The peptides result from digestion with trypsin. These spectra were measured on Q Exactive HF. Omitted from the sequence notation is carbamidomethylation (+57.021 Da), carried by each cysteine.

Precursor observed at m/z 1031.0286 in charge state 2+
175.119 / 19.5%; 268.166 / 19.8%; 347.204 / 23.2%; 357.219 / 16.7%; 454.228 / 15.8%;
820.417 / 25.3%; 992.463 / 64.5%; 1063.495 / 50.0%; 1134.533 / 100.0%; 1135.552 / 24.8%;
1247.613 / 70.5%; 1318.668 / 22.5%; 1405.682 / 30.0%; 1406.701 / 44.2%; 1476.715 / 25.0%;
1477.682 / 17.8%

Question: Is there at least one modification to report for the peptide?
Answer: No, none.

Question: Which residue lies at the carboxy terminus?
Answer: It is arginine (R).

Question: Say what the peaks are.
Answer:
175.12	y1
347.20	y3
820.42	y8
992.46	y10
1063.50	y11
1134.53	y12
1247.61	y13
1318.67	y14
1405.68	y15
1476.72	y16
357.22	b4
268.17	b3-H2O
454.23	b5-H2O

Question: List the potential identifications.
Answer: LTAADLASALAAGDVSSAEATR - 99%